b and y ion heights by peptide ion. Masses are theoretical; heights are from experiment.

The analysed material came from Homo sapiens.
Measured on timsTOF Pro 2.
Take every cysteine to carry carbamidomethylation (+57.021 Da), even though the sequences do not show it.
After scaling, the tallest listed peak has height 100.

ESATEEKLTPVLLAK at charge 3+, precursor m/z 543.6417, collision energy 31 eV
320.723,97 y6++
331.234,80 y3
444.318,47 y4
543.386,17 y5
543.769,20 b10++
640.439,92 y6
647.252,42 b6
671.403,51 y12++
741.487,59 y7
854.571,71 y8
982.666,17 y9
989.479,100 b9

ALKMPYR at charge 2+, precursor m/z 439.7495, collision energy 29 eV
338.182,6 y2
435.235,73 y3
444.264,24 b4
566.276,100 y4
694.370,46 y5
807.455,22 y6

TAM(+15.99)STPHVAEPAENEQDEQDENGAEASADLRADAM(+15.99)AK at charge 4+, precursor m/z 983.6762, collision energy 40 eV
446.239,13 y8++
508.207,23 b5
521.237,56 b10++
569.763,10 b11++
582.788,19 y11++
605.282,60 b12++
618.306,42 y12++
669.803,51 b13++
682.827,9 y13++
718.346,100 y14++
726.825,32 b14++
746.857,35 y15++
791.346,39 b15++
803.878,38 y16++
841.387,26 b8
891.472,27 y8
912.424,52 b9
925.913,41 y18++
977.410,22 b18++
989.942,11 y19++
1041.439,68 b19++
1041.467,63 b10
1054.464,11 y20++
1098.953,32 b20++
1111.977,30 y21++
1176.006,15 y22++
1209.557,47 b12
1240.528,15 y23++
1297.549,9 y24++
1338.599,9 b13
1452.642,11 b14
1510.636,32 y28++

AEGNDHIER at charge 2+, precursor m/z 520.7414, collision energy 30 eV
304.162,100 y2
554.305,63 y4
669.331,56 y5
840.396,57 y7
969.438,69 y8

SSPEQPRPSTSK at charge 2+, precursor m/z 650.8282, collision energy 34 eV
529.225,100 b5
772.431,47 y7
900.490,57 y8
1029.532,49 y9
1126.585,73 y10

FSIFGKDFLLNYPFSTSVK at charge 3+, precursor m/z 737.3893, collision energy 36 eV
235.108,32 b2
340.692,32 b6++
348.192,42 b3
383.211,56 y7++
434.261,33 y4
495.260,21 b4
521.293,47 y5
528.282,8 b9++
552.282,7 b5
668.361,24 y6
680.377,19 b6
708.382,12 y12++
723.377,7 b12++
765.414,100 y7
795.404,37 b7
928.477,19 y8
942.472,13 b8
988.530,20 y17++
1042.520,34 y9
1055.556,18 b9
1155.604,6 y10
1168.640,31 b10
1268.688,6 y11
1282.683,24 b11

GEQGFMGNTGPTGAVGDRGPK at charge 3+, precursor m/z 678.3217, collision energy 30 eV
315.130,12 b3
372.151,12 b4
428.735,55 y9++
457.288,45 y4
519.220,51 b5
527.786,51 y11++
556.296,75 y12++
572.315,12 y5
606.820,63 y13++
629.337,44 y6
650.260,26 b6
663.842,46 y14++
692.352,100 y15++
728.405,62 y7
757.873,61 y16++
799.442,42 y8
831.407,34 y17++
856.464,25 y9
859.918,22 y18++
923.947,29 y19++
1054.564,61 y11
1111.585,36 y12
1514.738,27 y16

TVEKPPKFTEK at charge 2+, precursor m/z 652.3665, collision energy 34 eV
276.155,100 y2
377.203,25 y3
458.261,11 b4
524.271,53 y4
555.314,55 b5
652.366,92 y5
749.419,64 y6
846.472,57 y7
1103.609,11 y9

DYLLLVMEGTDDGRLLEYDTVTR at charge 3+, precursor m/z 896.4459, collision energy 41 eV
279.098,64 b2
375.235,11 y3
392.182,72 b3
476.283,43 y4
505.266,74 b4
555.295,9 y9++
591.310,19 y5
618.350,39 b5
661.857,29 y11++
717.418,18 b6
719.370,76 y12++
754.373,25 y6
776.884,36 y13++
846.419,38 b15++
848.459,16 b7
855.918,84 y15++
883.416,9 y7
920.440,67 y16++
977.501,8 b8
985.960,100 y17++
1035.494,51 y18++
1092.036,75 y19++
1148.578,21 y20++
1205.120,19 y21++

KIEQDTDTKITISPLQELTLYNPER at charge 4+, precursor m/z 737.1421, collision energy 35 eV
371.229,93 b3
401.214,100 y3
466.222,11 b8++
499.287,10 b4
515.257,61 y4
530.269,53 b9++
586.812,43 b10++
614.314,57 b5
637.335,49 b11++
678.321,89 y5
715.362,21 b6
737.393,71 b13++
785.920,56 b14++
791.405,10 y6
830.389,39 b7
842.462,24 b15++
892.452,61 y7
906.491,18 b16++
931.437,18 b8
971.012,57 b17++
1005.536,18 y8
1027.554,9 b18++
1059.532,48 b9
1078.078,32 b19++
1134.579,38 y9
1262.638,20 y10
1352.687,40 y23++
1472.774,11 y12

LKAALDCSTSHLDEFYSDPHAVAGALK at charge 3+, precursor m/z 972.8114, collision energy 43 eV
242.186,48 b2
313.223,55 b3
384.261,35 b4
432.259,96 y9++
497.345,10 b5
533.288,53 y11++
558.361,30 y6
592.790,27 b11++
612.372,36 b6
614.820,40 y12++
629.398,48 y7
649.332,25 b12++
706.846,69 b13++
752.875,49 y14++
766.457,24 y8
771.367,42 b14++
844.901,39 b15++
859.434,68 b8
863.510,30 y9
866.931,54 y16++
926.433,37 b16++
935.460,45 y17++
960.482,29 b9
969.949,48 b17++
978.537,21 y10
1027.462,37 b18++
1047.514,36 b10
1065.569,10 y11
1073.016,25 y20++
1153.031,25 y21++
1180.037,26 b21++
1210.545,31 y22++
1228.632,22 y12
1229.571,100 b22++
1265.089,23 b23++
1267.087,35 y23++
1297.657,10 b12
1302.605,56 y24++
1329.119,77 b25++
1338.124,45 y25++
1385.661,66 b26++
1541.726,47 b14

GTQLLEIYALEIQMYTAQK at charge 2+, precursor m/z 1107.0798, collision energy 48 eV
400.219,48 b4
447.256,100 y4
513.303,58 b5
610.320,22 y5
642.346,82 b6
741.360,17 y6
755.430,18 b7
869.419,68 y7
982.503,77 y8
989.530,35 b9
1102.614,83 b10
1111.545,22 y9
1295.666,70 y11
1571.814,17 y13
1603.840,25 b14

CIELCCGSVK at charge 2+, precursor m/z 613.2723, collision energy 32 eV
274.122,16 b2
333.213,25 y3
390.235,38 y4
403.165,58 b3
516.249,51 b4
550.265,33 y5
710.296,65 y6
823.380,100 y7
952.423,70 y8
1065.507,32 y9